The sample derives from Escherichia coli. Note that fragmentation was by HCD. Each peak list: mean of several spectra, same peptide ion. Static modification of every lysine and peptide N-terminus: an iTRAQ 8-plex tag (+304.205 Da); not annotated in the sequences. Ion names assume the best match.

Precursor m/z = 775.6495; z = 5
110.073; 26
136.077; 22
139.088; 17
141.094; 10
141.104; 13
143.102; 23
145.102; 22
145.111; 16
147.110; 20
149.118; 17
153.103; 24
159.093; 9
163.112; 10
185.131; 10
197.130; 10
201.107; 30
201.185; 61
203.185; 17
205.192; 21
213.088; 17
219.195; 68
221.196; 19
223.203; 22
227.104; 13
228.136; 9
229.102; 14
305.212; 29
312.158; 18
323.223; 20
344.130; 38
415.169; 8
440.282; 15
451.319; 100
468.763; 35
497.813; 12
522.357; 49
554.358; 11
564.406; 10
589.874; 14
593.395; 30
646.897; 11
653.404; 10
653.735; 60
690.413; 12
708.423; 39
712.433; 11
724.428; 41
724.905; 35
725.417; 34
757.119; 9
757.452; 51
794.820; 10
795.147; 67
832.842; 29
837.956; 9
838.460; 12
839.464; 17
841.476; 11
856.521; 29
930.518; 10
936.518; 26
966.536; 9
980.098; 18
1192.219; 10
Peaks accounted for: y1 = 451.319, b14+++ = 795.147, b10+++ = 653.735, b13+++ = 757.452, y2 = 522.357, b12+++ = 724.428, y4 = 708.423, int PMD = 344.130, y6++ = 468.763, y3 = 593.395, int PM-CO = 201.107, b15+++ = 832.842, b16+++ = 856.521, whole tag = 305.212, y6 = 936.518, b10++ = 980.098, int PDV = 312.158, int PD = 213.088, y5 = 839.464, int PM = 229.102, b6++ = 589.874, b4++ = 497.813, b8++ = 690.413, b5++ = 554.358, b7++ = 646.897, int LA = 185.131, b14++ = 1192.219, int LGG = 228.136, int PMDA = 415.169
Matches:
* KGAELANSFKPDVIIALGGGSPMDAAK, probability 0.99
Intensity explained: 56% | Protein: Bifunctional aldehyde-alcohol dehydrogenase AdhE (adhE, P0A9Q7) | Protein positions: 527-553 | Species: Escherichia coli